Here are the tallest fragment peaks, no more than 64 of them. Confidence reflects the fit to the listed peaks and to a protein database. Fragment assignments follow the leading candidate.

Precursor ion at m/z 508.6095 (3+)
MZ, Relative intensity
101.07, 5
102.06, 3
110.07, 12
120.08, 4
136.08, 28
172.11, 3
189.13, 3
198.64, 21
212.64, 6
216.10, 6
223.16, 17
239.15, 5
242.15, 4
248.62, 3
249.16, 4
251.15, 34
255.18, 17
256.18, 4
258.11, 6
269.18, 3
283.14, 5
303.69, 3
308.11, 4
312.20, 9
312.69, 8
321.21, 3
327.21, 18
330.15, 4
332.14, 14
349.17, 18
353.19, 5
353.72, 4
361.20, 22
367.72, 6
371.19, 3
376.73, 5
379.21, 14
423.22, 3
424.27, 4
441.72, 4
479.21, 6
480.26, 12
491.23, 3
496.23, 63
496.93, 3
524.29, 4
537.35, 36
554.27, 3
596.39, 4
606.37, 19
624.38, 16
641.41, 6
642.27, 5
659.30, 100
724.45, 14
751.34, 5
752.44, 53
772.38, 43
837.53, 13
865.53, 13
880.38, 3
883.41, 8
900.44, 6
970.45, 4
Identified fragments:
y6: 752.44
y6++: 376.73
y7 +L: 865.53
y6-H2O++: 367.72
y7-H2O++: 424.27
b5-H2O: 554.27
imm(E): 102.06
imm(Y): 136.08
Best match: DPVLM[Oxidation]SLKEGYKK [0.60] / none of these [0.40]

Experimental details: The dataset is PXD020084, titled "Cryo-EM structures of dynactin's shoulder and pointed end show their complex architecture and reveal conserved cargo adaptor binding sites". In terms of species, the sample is from Homo sapiens. Experimental condition: run type: fraction series; material: purified dynactin complex from brain; treatment: BS3 crosslinking; dose: 1.5 mM BS3; time: 2 hours crosslinking at 4 °C; extract: strong cation exchange crosslink enrichment; fraction: SCX fractions 18-19. Proteolysis: trypsin. Source instrument: Orbitrap Fusion Lumos.